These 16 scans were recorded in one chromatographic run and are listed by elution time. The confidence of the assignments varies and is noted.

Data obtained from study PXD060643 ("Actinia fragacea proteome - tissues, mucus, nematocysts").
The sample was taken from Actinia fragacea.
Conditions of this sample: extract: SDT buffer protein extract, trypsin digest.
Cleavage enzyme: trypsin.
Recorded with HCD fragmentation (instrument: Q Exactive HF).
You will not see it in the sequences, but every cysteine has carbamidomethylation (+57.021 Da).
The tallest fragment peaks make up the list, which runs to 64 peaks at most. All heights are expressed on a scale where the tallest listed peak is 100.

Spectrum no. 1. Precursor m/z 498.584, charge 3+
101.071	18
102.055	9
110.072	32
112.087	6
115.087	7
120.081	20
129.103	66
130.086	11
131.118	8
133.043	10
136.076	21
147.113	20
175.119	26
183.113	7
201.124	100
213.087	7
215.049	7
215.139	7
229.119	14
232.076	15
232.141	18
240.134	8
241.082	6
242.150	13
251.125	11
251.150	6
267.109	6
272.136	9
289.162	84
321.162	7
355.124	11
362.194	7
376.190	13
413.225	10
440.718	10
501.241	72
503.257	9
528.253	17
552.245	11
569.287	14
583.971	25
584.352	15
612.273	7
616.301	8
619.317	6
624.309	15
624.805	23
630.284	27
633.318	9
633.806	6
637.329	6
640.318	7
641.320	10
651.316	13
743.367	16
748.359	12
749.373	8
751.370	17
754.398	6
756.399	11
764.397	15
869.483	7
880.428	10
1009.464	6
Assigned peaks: imm Q = 101.07, imm E = 102.06, imm H = 110.07, imm R-NH3 = 112.09, y1 = 175.12, a2 = 201.12, int(PD) = 213.09, b2 = 229.12, int(LQ) = 242.15, y4++ = 251.13, int(HL) = 251.15, int(EH) = 267.11, y2-NH3 = 272.14, y2 = 289.16, b6++ = 376.19, y7++ = 440.72, y4 = 501.24, y9++ = 569.29, y5-H2O = 612.27, y10-H2O++ = 624.31, y10-NH3++ = 624.81, y5 = 630.28, y10++ = 633.32, b11-H2O++ = 651.32, y6 = 743.37, b6 = 751.37, y7 = 880.43, y8 = 1009.46
Call: DLQKEHLEPDNR (almost certain)
Formula: C62H100N20O23 | Monoisotopic mass: 1492.7270 Da | Observed mass: 1492.730 Da

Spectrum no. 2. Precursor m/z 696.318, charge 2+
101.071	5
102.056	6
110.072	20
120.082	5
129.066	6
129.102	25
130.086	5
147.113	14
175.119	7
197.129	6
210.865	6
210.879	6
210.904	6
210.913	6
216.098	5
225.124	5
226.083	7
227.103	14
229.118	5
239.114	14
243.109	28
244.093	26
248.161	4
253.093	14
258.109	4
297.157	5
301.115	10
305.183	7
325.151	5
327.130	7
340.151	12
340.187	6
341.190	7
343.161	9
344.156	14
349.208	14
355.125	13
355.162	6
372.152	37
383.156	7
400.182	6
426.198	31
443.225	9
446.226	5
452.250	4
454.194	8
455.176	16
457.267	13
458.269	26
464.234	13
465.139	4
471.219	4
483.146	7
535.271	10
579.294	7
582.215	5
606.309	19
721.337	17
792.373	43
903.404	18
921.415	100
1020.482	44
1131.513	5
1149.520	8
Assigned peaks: a2 = 101.07, imm E = 102.06, b2 = 129.07, y1-H2O = 129.10, y1-NH3 = 130.09, y1 = 147.11, int(NE-CO) = 216.10, b3-NH3 = 226.08, int(EV) = 229.12, b3 = 243.11, int(NE) = 244.09, y2 = 248.16, int(ADA) = 258.11, int(GNE) = 301.12, int(NEV-H2O) = 325.15, int(NEV) = 343.16, a4 = 344.16, y3 = 349.21, b4-NH3 = 355.13, b4 = 372.15, int(GNEV) = 400.18, a5 = 443.23, y4-H2O = 446.23, b5-NH3 = 454.19, y4 = 464.23, b5 = 471.22, y5 = 535.27, y6 = 606.31, y7 = 721.34, y8 = 792.37, y9-H2O = 903.40, y9 = 921.42, y10 = 1020.48, y11-H2O = 1131.51, y11 = 1149.52
Call: AGNEVEADAADTTK (almost certain)
Formula: C55H90N16O26 | Monoisotopic mass: 1390.6212 Da | Observed mass: 1390.621 Da

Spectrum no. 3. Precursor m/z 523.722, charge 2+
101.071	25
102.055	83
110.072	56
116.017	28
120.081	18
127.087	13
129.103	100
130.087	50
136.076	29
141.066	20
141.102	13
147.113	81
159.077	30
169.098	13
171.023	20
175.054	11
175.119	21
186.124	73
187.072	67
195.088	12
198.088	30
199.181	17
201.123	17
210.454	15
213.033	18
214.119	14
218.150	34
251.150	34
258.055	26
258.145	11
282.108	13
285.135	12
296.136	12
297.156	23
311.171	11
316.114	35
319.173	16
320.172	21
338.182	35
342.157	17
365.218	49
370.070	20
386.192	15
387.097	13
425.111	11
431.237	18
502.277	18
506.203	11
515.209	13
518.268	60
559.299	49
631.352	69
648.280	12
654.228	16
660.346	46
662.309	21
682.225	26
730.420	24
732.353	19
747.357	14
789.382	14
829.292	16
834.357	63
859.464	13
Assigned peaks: imm E = 102.06, imm H = 110.07, imm F = 120.08, y1-H2O = 129.10, y1-NH3 = 130.09, y1 = 147.11, y2-NH3 = 201.12, y2 = 218.15, b2 = 258.06, int(TGH) = 296.14, int(GHF) = 342.16, y3 = 365.22, b3-NH3 = 370.07, y7-H2O++ = 386.19, b3 = 387.10, y4 = 502.28, precursor-NH3++ = 515.21, y5 = 559.30, a6 = 654.23, y6 = 660.35, b6 = 682.23, y7 = 789.38, b7 = 829.29
Call: CN(-nh3)ETGHFAK (highly likely)
Formula: C44H63N13O15S | Monoisotopic mass: 1045.4287 Da | Observed mass: 1045.429 Da

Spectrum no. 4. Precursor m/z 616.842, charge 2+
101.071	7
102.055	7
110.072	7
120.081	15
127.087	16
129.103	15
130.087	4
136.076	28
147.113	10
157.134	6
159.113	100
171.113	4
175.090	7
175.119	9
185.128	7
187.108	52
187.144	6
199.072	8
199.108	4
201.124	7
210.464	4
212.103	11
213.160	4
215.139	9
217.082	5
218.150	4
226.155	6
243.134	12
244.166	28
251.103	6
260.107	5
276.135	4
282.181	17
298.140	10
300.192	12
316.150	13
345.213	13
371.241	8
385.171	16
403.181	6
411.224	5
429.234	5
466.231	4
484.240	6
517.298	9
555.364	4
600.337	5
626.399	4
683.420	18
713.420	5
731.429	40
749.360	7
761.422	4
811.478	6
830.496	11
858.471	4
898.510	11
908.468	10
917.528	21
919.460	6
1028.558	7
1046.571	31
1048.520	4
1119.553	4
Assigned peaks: imm E = 102.06, y1-H2O = 129.10, y1-NH3 = 130.09, y1 = 147.11, a2 = 159.11, int(TP-CO) = 171.11, b2 = 187.11, int(IT-CO) = 187.14, int(ES-H2O) = 199.07, int(TP) = 199.11, int(VI) = 213.16, int(IT) = 215.14, int(ES) = 217.08, y2-H2O = 226.16, y2 = 244.17, int(SVI-H2O) = 282.18, b3-H2O = 298.14, int(SVI) = 300.19, b3 = 316.15, y3 = 345.21, b4-H2O = 385.17, b4 = 403.18, int(ESVI) = 429.23, b5-H2O = 484.24, y5 = 517.30, y6-H2O = 600.34, y7-H2O = 713.42, y7 = 731.43, y8 = 830.50, y9 = 917.53, y10-H2O = 1028.56, y10 = 1046.57
Call: SVESVITTATPK (almost certain)
Formula: C53H93N13O20 | Monoisotopic mass: 1231.6660 Da | Observed mass: 1231.669 Da

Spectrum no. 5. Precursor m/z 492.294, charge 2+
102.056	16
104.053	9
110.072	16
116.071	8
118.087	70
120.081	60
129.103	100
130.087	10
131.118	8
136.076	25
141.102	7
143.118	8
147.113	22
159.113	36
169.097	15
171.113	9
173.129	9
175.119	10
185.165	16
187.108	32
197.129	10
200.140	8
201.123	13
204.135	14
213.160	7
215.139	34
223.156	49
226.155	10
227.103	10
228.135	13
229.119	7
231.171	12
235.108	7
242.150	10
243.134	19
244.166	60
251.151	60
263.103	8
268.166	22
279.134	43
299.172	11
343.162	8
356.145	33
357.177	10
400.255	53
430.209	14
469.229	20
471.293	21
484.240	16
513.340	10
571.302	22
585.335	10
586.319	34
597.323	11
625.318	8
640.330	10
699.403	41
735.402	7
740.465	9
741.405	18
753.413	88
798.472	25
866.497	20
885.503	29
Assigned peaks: imm E = 102.06, y1 = 118.09, a2 = 143.12, b2 = 171.11, y2-H2O = 213.16, y2 = 231.17, y5 = 586.32, b7-H2O = 735.40, b7 = 753.41, b8 = 866.50
Call: LGVKPEEIV (highly likely)
Formula: C45H78N10O14 | Monoisotopic mass: 982.5699 Da | Observed mass: 982.573 Da

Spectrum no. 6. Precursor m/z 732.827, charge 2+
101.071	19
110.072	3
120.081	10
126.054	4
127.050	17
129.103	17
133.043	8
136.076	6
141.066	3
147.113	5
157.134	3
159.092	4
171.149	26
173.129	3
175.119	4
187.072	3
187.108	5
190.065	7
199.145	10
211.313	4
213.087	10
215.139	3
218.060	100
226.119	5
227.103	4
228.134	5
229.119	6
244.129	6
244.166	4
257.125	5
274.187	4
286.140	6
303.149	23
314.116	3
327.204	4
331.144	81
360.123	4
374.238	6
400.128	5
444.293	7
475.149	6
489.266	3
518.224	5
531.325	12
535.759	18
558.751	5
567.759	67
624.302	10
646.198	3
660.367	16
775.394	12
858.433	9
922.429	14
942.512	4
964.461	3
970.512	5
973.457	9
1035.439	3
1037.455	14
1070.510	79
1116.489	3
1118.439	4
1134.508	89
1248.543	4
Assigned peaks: a1 = 133.04, a2 = 190.07, int(PD) = 213.09, b2 = 218.06, y2 = 274.19, a3 = 303.15, b3 = 331.14, int(PDM(ox)) = 360.12, y4 = 444.29, int(PDM(ox)D) = 475.15, y5 = 531.33, y10-CH4SO++ = 535.76, y10-H2O++ = 558.75, y10++ = 567.76, y11++ = 624.30, y6 = 660.37, y7 = 775.39, y8-CH4SO = 858.43, y8 = 922.43, y9-CH4SO = 973.46, y9 = 1037.46, y10-CH4SO = 1070.51, y10-H2O = 1116.49, y10 = 1134.51
Call: CGLPDM(ox)DESGLRV (almost certain)
Formula: C58H97N17O23S2 | Monoisotopic mass: 1463.6385 Da | Observed mass: 1463.639 Da

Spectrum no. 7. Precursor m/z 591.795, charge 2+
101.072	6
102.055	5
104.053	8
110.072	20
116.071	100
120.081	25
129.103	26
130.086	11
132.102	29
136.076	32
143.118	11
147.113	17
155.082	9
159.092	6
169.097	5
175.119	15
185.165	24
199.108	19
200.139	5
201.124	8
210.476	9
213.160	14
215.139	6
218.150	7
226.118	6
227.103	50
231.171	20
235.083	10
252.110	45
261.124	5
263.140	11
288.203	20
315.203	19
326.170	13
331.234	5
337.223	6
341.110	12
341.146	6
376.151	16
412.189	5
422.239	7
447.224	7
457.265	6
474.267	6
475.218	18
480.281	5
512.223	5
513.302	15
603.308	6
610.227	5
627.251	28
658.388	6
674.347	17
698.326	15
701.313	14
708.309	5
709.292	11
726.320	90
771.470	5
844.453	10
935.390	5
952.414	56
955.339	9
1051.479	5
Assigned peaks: imm E = 102.06, imm H = 110.07, y1 = 132.10, imm Y = 136.08, y2-H2O = 213.16, y2 = 231.17, b2-NH3 = 235.08, b2 = 252.11, int(VPE) = 326.17, int(PYD) = 376.15, b7++ = 412.19, y4 = 457.27, int(PYDV) = 475.22, b4 = 512.22, b5-NH3 = 610.23, b5 = 627.25, a6 = 698.33, int(PYDVPE) = 701.31, b6-H2O = 708.31, b6-NH3 = 709.29, b6 = 726.32, b8-NH3 = 935.39, b8 = 952.41, b9 = 1051.48
Call: NHPYDVPEVI (almost certain)
Formula: C54H79N13O17 | Monoisotopic mass: 1181.5717 Da | Observed mass: 1181.575 Da

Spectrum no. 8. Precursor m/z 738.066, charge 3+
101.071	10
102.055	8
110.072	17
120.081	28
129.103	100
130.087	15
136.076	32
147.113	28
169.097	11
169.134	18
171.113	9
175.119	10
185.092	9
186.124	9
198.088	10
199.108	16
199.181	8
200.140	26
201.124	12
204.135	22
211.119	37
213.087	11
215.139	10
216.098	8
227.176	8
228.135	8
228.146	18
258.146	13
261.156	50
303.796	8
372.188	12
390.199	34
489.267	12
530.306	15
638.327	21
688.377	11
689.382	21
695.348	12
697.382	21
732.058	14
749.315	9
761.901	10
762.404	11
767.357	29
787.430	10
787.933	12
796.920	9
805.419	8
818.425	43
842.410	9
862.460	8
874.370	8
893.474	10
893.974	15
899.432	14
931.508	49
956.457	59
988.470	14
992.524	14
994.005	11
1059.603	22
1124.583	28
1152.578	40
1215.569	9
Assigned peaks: imm E = 102.06, imm F = 120.08, y1-H2O = 129.10, y1-NH3 = 130.09, y1 = 147.11, int(PT-CO) = 171.11, int(PD-CO) = 185.09, y2-H2O = 186.12, int(PT) = 199.11, int(SI) = 201.12, y2 = 204.14, b2-NH3 = 211.12, int(PD) = 213.09, b2 = 228.15, y3 = 261.16, y4-H2O = 372.19, y4 = 390.20, y5 = 489.27, y10++ = 530.31, b6 = 638.33, b14-H2O++ = 688.38, y7 = 689.38, b7 = 695.35, b14++ = 697.38, precursor-NH3+++ = 732.06, b15++ = 761.90, b15++ M+1 = 762.40, y16++ = 787.43, y16++ M+1 = 787.93, b16++ = 805.42, y8 = 818.43, b8 = 842.41, y18++ = 893.47, y18++ M+1 = 893.97, b9 = 899.43, y9 = 931.51, b10 = 956.46, y20++ = 992.52, y10 = 1059.60, a12 = 1124.58, b12 = 1152.58
Call: ARPTPDGFGGPVKIESIVEGGK as its M+1 isotope (almost certain)
Formula: C98H159N27O31 | Monoisotopic mass: 2210.1695 Da | Observed mass: 2211.176 Da (M+1 peak)

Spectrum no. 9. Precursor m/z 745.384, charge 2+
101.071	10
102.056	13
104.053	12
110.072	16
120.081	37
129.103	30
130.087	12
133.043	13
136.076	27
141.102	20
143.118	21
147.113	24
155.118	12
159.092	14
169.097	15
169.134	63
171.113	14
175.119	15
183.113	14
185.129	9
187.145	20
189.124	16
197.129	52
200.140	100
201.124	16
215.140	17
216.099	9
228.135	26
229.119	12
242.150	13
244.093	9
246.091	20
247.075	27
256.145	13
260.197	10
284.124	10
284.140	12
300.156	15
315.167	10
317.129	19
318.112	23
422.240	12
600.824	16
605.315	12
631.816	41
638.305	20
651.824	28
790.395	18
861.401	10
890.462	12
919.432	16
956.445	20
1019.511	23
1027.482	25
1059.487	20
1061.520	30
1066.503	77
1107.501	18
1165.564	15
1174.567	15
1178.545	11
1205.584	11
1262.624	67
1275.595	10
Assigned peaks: imm E = 102.06, imm F = 120.08, y1-H2O = 129.10, y1-NH3 = 130.09, y1 = 147.11, a2 = 200.14, b2 = 228.14, y2 = 260.20, y5 = 605.32, y11++ = 631.82, y7 = 790.40, y8 = 919.43, y9 = 1066.50, y10 = 1165.56, y11 = 1262.62
Call: NIPVFENASED(me)IK (about even); or NIPVFENASE(me)DIK (less likely)
Too few site-determining ions to place the modification firmly.
Observed mass: 1488.753 Da

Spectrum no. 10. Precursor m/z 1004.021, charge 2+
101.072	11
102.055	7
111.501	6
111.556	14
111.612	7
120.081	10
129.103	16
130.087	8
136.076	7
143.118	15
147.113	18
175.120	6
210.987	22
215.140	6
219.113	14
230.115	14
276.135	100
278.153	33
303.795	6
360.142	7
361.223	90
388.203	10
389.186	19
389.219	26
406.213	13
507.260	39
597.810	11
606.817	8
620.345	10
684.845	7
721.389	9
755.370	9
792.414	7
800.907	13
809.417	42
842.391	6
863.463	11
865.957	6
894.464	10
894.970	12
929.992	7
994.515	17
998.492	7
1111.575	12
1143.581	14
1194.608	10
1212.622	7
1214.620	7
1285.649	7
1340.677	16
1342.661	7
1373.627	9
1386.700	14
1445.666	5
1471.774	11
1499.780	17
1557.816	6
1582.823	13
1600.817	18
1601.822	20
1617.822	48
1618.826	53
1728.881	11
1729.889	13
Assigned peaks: imm Q = 101.07, imm E = 102.06, imm F = 120.08, y1-H2O = 129.10, y1-NH3 = 130.09, y1 = 147.11, int(TI) = 215.14, b2 = 219.11, int(TQ) = 230.12, b3 = 276.14, y2 = 278.15, a4 = 361.22, y3-H2O = 388.20, y3-NH3 = 389.19, b4 = 389.22, y3 = 406.21, y4 = 507.26, y5 = 620.35, b14-H2O++ = 684.85, y6 = 721.39, b8-H2O = 755.37, y7 = 792.41, b16++ = 800.91, y15++ = 809.42, y8 = 863.46, y16++ = 865.96, y17++ = 894.46, y17++ M+1 = 894.97, y18++ = 929.99, precursor-H2O++ = 994.52, b11 = 1143.58, b12 = 1214.62, b13 = 1285.65, b14 = 1386.70, b15 = 1499.78, b16-H2O = 1582.82, b16 = 1600.82, b16 M+1 = 1601.82, y15 = 1617.82, y15 M+1 = 1618.83, b17 = 1728.88, b17 M+1 = 1729.89
Call: FAGIPETGRVDAATITQMK as its M+1 isotope (almost certain)
Formula: C87H144N24O28S | Monoisotopic mass: 2005.0303 Da | Observed mass: 2006.027 Da (M+1 peak)

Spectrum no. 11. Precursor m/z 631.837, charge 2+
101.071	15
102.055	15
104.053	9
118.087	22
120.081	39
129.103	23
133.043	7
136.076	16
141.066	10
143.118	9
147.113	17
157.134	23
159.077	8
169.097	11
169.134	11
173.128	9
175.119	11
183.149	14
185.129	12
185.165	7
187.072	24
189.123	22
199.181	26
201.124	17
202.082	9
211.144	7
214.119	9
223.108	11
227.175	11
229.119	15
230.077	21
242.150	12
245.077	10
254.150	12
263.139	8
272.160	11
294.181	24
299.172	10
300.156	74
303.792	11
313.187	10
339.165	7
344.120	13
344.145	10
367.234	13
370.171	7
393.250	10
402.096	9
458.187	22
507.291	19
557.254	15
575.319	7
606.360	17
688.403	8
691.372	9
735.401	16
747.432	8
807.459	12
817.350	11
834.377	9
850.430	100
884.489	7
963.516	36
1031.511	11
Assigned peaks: imm E = 102.06, imm F = 120.08, y1-H2O = 129.10, y1 = 147.11, a2 = 159.08, b2 = 187.07, a3 = 272.16, y2 = 294.18, b3 = 300.16, int(VNV) = 313.19, int(DEV) = 344.15, y3 = 393.25, int(DEVN) = 458.19, y4 = 507.29, y5 = 606.36, y6 = 735.40, y7 = 850.43, y8 = 963.52
Call: ADLIDEVNVFK (almost certain)
Formula: C57H91N13O19 | Monoisotopic mass: 1261.6554 Da | Observed mass: 1261.659 Da

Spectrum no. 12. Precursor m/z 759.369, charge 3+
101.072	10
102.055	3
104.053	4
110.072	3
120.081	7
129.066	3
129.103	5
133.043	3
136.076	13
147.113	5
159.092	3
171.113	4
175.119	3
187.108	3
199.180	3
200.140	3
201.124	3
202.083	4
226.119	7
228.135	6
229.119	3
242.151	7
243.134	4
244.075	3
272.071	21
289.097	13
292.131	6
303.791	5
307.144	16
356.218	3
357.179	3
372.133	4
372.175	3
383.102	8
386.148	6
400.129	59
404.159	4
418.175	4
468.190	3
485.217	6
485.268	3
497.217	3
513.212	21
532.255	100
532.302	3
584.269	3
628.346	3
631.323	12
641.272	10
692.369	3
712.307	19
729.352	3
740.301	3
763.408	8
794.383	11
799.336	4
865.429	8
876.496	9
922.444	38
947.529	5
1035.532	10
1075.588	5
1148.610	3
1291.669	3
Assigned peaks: imm Q = 101.07, int(GA) = 129.07, y1-H2O = 129.10, a1 = 133.04, imm Y = 136.08, y1 = 147.11, int(GL) = 171.11, int(NS) = 202.08, int(PQ) = 226.12, int(LQ) = 242.15, b2-NH3 = 272.07, b2 = 289.10, int(GAY) = 292.13, y2 = 307.14, a3 = 372.13, b3-NH3 = 383.10, int(PQC) = 386.15, b3 = 400.13, y3-NH3 = 418.18, a4 = 485.22, b4 = 513.21, y4 = 532.26, y5 = 631.32, b5 = 641.27, b6 = 712.31, y6 = 794.38, b7 = 799.34, y7 = 865.43, y8 = 922.44, y9 = 1035.53, y10 = 1148.61
Call: CQQ(-nh3)LQASANSGLIGAYVPQCK (more likely than not); or CQ(-nh3)QLQASANSGLIGAYVPQCK (less likely)
Too few site-determining ions to place the modification firmly.
Observed mass: 2275.085 Da

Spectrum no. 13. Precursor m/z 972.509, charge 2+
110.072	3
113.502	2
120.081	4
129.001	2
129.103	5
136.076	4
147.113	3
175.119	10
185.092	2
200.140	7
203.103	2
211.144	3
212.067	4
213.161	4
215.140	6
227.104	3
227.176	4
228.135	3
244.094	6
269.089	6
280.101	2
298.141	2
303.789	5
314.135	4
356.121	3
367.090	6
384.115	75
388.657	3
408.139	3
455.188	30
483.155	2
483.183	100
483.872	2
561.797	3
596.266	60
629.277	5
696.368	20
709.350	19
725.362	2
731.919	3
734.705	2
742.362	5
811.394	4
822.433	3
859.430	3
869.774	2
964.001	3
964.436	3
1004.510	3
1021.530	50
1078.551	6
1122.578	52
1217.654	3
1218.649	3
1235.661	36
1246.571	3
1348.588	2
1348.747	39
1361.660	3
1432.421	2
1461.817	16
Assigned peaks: imm Y = 136.08, y1 = 175.12, int(PL) = 211.14, b2 = 212.07, int(VI) = 213.16, int(LT) = 215.14, int(IL) = 227.18, b3 = 269.09, a4 = 356.12, b4-NH3 = 367.09, b4 = 384.12, int(DYE) = 408.14, a5 = 455.19, b5 = 483.18, y9++ = 561.80, b6 = 596.27, y5 = 696.37, b7 = 709.35, y6 = 811.39, b8 = 822.43, precursor-NH3++ = 964.00, y8-NH3 = 1004.51, y8 = 1021.53, y9 = 1122.58, y10-H2O = 1217.65, y10-NH3 = 1218.65, y10 = 1235.66, y11 = 1348.75, y12 = 1461.82
Call: N(-nh3)NGDVILLTPLDYETKR (less likely); or NN(-nh3)GDVILLTPLDYETKR (less likely)
Too few site-determining ions to place the modification firmly.
Observed mass: 1943.003 Da

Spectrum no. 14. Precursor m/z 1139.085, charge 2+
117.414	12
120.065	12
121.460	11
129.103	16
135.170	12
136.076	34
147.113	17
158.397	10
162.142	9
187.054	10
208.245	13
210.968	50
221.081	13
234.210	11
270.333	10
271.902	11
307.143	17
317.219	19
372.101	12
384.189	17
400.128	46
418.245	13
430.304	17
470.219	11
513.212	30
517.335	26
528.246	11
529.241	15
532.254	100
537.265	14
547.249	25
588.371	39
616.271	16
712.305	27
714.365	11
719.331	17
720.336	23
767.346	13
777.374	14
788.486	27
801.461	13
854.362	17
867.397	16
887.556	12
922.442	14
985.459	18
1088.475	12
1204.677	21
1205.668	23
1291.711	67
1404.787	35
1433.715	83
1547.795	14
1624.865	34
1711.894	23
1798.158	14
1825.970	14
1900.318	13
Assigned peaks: y1-H2O = 129.10, imm Y = 136.08, y1 = 147.11, y3 = 317.22, y4 = 430.30, y5 = 517.34, b6-H2O = 547.25, y6 = 588.37, y8 = 788.49, b9-H2O = 854.36, y9 = 887.56, b10 = 985.46, y12 = 1204.68, y13 = 1291.71, y14 = 1404.79, y16 = 1624.87, y17 = 1711.89
Call: YGSGSLSGYLSTDTVTVASLAVK as its M+1 isotope (almost certain)
Formula: C100H162N24O36 | Monoisotopic mass: 2275.1584 Da | Observed mass: 2276.155 Da (M+1 peak)

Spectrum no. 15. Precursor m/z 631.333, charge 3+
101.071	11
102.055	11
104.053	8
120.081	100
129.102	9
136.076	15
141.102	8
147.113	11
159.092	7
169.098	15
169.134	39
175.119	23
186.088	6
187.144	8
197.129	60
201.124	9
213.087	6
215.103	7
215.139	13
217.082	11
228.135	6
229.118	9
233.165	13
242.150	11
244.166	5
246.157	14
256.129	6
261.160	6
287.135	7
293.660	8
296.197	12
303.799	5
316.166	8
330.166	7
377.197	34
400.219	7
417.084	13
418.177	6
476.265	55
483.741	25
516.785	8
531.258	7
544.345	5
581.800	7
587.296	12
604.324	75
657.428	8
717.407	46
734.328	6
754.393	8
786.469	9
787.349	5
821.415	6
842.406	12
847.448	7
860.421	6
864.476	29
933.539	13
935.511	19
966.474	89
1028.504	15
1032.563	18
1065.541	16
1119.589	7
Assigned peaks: imm Q = 101.07, imm E = 102.06, imm M = 104.05, y1 = 175.12, a2 = 187.14, b2-H2O = 197.13, b2 = 215.14, a3 = 244.17, y2 = 246.16, int(SPA) = 256.13, int(TGQ) = 287.14, int(LES) = 330.17, y3 = 377.20, b4 = 400.22, int(TGQM) = 418.18, y4 = 476.27, y9++ = 516.79, b5 = 531.26, b8-H2O = 842.41, y7-NH3 = 847.45, b8 = 860.42, y7 = 864.48, y8 = 935.51, b10 = 1028.50, y9 = 1032.56, y10 = 1119.59
Call: LTGQMLESPAM(ox)VK(me)VMAR (highly likely)
Formula: C80H142N22O24S3 | Monoisotopic mass: 1890.9729 Da | Observed mass: 1890.977 Da

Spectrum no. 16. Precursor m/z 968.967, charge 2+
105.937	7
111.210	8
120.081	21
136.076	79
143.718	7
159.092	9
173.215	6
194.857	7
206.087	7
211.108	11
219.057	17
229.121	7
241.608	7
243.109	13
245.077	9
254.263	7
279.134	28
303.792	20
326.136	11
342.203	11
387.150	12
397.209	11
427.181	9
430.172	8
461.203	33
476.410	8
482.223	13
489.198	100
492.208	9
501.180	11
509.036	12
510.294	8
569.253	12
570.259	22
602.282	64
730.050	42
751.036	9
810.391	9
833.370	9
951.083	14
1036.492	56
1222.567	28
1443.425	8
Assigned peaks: imm Y = 136.08, imm W = 159.09, b2 = 211.11, b3 = 326.14, a4 = 461.20, y4 = 482.22, b4 = 489.20, b5 = 602.28, y7 = 810.39, y9 = 1036.49, y10 = 1222.57
Call: IN(-nh3)DYLLWPENLTYDGK (more likely than not)
Observed mass: 1935.919 Da